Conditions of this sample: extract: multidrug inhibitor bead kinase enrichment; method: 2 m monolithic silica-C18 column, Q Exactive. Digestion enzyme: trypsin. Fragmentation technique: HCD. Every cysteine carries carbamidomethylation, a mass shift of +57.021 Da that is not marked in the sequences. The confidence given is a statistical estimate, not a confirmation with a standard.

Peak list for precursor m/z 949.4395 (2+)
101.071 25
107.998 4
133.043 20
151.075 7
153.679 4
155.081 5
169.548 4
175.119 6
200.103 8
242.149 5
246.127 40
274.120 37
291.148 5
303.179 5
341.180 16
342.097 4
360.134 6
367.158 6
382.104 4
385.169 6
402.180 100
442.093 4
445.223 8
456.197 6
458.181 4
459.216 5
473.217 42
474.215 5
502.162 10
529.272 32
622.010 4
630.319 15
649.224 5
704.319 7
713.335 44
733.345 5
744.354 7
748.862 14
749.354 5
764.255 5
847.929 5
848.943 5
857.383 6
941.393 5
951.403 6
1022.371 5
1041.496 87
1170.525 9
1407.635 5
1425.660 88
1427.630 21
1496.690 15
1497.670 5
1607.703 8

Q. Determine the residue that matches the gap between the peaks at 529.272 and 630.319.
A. The residue matching the gap of 101.047 is threonine (T), residue mass 101.048.

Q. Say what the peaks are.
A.
| m/z | ion |
|---|---|
| 101.071 | immonium Q |
| 133.043 | a1 |
| 155.081 | PG internal |
| 175.119 | y1 |
| 200.103 | QA internal |
| 242.149 | LQ internal |
| 246.127 | a2 |
| 274.120 | b2 |
| 303.179 | y3 |
| 385.169 | PGTE internal |
| 402.180 | b3 |
| 445.223 | a4 |
| 473.217 | b4 |
| 529.272 | y5 |
| 630.319 | y6 |
| 713.335 | y14++ |
| 857.383 | b8 |
| 1041.496 | y10 |
| 1407.635 | y14-H2O |
| 1425.660 | y14 |
| 1496.690 | y15 |

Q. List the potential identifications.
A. CLQAPGTEPGEQTPEGAR (prob. 0.99)